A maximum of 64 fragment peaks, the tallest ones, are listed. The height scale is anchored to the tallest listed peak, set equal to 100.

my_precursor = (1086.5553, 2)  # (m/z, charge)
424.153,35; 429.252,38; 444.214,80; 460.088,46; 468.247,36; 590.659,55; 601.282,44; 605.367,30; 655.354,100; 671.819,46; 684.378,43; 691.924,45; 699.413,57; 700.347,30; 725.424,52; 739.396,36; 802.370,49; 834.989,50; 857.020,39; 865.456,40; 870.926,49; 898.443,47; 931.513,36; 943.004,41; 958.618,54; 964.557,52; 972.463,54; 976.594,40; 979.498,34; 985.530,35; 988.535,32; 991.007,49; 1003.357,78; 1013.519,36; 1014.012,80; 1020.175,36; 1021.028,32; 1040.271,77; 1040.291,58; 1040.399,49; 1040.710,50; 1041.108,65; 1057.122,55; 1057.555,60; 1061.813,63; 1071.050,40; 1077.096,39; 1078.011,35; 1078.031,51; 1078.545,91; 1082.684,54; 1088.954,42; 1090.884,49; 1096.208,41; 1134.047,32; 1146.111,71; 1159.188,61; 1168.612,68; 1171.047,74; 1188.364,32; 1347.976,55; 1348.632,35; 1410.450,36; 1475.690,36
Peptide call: VTNEPILAFSQGSPERDALQ [uncertain]
Neutral mass: 2171.096 Da
Ion assignments:
444.214	b4
898.443	y8-NH3
972.463	y9
985.530	b9
1013.519	b19++
1014.012	b19++ iso1
1078.031	parent-NH3++

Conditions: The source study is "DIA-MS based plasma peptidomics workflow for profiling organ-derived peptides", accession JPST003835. The sample material stems from Mus musculus. The spectra come from peptides that were not subjected to protease digestion. Measurements were performed with timsTOF HT as the instrument.